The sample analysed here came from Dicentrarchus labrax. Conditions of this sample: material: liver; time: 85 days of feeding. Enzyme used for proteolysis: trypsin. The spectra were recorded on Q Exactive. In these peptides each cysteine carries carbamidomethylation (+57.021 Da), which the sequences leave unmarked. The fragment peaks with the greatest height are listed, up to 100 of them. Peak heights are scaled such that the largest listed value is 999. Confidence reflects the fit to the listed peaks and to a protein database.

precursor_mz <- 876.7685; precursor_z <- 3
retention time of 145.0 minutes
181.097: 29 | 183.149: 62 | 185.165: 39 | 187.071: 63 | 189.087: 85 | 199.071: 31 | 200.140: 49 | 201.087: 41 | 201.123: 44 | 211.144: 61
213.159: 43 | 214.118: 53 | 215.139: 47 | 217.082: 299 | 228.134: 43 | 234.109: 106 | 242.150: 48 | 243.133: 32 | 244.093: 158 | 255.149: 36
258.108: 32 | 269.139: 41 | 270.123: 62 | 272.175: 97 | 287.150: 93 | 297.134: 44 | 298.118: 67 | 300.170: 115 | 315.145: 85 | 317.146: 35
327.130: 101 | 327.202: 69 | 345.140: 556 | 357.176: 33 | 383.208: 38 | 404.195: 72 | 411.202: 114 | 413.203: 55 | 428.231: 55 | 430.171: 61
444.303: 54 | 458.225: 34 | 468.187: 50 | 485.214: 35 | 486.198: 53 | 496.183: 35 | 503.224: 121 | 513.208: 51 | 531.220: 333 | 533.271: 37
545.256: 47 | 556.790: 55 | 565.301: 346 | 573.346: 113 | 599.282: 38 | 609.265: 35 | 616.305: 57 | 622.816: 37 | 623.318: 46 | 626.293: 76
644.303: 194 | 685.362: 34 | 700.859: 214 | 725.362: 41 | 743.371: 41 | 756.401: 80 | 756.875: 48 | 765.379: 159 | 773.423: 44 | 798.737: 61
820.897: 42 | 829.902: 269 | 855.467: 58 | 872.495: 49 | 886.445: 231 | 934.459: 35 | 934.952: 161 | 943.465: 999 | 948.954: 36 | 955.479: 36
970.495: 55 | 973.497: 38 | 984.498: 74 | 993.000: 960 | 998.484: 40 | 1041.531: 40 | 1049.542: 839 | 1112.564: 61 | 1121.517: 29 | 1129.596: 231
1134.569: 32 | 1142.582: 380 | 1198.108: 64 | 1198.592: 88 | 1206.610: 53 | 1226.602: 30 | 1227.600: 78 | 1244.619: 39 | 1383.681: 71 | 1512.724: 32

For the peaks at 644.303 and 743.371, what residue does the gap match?
The gap comes to 99.068. The residue that fits is valine (V), residue mass 99.068.

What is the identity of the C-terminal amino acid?
Arginine, symbol R.

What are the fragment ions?
943.465,y16++
993.000,y17++
1049.542,y18++
345.140,b3
1142.582,y19++
565.301,y9++
531.220,b4
217.082,b2
829.902,y14++
886.445,y15++
1129.596,y9
700.859,y12++
644.303,b5
934.952,y16-NH3++
765.379,y13++
244.093,internal DQ
503.224,a4
300.170,internal WL
573.346,y4
327.130,b3-H2O
272.175,internal WL-CO
287.150,internal QW-CO
315.145,internal QW
189.087,a2
756.401,y6-NH3
1227.600,b21++
626.293,b5-H2O
1383.681,y12-NH3
327.202,internal LVN
1198.108,y20-NH3++
187.071,internal EG
1112.564,y9-NH3
430.171,internal DQW
855.467,y7-NH3
616.305,a5
428.231,internal QWL
556.790,y9-NH3++
970.495,b8
444.303,y3
1206.610,y20++
214.118,internal VN
513.208,b4-H2O
200.140,internal NL-CO
872.495,y7
756.875,y13-NH3++
215.139,internal LE-CO
623.318,y10++ M+1
773.423,y6
228.134,internal NL
213.159,internal LV
820.897,y14-H2O++
725.362,b6-H2O
743.371,b6
201.087,internal AE
185.165,internal LV-CO
1244.619,y10
622.816,y10++
934.459,y16-H2O++
317.146,a3
685.362,y5-NH3
357.176,internal NLE
258.108,internal QE
243.133,internal LE
1512.724,y13-NH3
199.071,b2-H2O
1226.602,y10-H2O

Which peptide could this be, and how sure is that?
TDQWLVNLEEGVDQEVAEELRR (prob. 0.99)

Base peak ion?
mz=943.465; ion=y16++; description=the last 16 residues (NLEEGVDQEVAEELRR), charge 2+

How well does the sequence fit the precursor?
That is an error of +0.4 ppm, since the calculated m/z is 876.7682.